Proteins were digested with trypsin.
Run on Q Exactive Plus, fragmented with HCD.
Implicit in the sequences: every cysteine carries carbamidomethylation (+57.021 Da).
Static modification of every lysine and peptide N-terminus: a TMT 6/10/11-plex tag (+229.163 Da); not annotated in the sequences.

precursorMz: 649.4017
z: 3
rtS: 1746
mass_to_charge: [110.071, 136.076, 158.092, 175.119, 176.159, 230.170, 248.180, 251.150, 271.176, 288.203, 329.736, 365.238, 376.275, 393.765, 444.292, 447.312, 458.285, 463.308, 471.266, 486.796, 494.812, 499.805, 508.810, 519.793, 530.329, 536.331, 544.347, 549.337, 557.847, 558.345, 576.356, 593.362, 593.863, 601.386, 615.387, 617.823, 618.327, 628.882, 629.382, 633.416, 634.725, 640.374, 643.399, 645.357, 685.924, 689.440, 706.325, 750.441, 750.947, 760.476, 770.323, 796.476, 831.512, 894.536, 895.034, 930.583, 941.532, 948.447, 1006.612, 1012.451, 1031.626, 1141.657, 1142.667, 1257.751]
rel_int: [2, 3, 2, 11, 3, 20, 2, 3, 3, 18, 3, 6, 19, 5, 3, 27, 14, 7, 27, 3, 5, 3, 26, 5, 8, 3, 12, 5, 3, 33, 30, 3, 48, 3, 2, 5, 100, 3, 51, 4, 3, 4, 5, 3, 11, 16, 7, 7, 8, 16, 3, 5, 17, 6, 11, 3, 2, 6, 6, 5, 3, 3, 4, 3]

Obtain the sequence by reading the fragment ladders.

From precursor m/z 649.4017 and charge 3+, the neutral mass comes to 1945.183 Da.

We read the y series from the C-terminus, starting from water plus a proton (19.018):
y1 376.275: +357.257 = K(+229.16)
y2 447.312: +71.037 = A
y3 576.356: +129.044 = E
y4 689.440: +113.084 = L/I
y5 760.476: +71.036 = A
y6 831.512: +71.036 = A
y7 930.583: +99.071 = V
y8 1031.626: +101.043 = T
Remainder from the last y ion to MH+: 914.56 = an open gap

That gives <gap 914.56>TVAALEAK; these steps do not settle the rest. L stands for leucine or isoleucine, which have the same mass.

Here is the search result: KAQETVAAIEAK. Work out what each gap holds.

[TMT6plex]-K[TMT6plex]AQE accounts for the 914.56 gap (calc. 914.559).
Peptide mass: 1945.182 Da (calculated).

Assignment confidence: 0.99
Matched peaks: {"y1": 376.275, "y2": 447.312, "y3": 576.356, "y4": 689.440, "y5": 760.476, "y6": 831.512, "y7": 930.583, "y8": 1031.626, "b2++": 329.736, "b3++": 393.765, "b4++": 458.285, "b5++": 508.810, "b6++": 558.345, "b7++": 593.863, "b8": 1257.751, "b8++": 629.382, "b9++": 685.924, "b10++": 750.441, "y9-H2O": 1142.667, "b5-H2O++": 499.805, "b6-H2O++": 549.337, "parent-H2O+++": 643.399, "tag ion": 230.170, "b10++ isotope": 750.947}
Likely interfering peptide: YM[Oxidation]DDLEIR, charge 2, m/z 650.33; its peaks: y1 175.119, y2 288.203, y4 530.329, y5 645.357, b4 770.323, b6 1012.451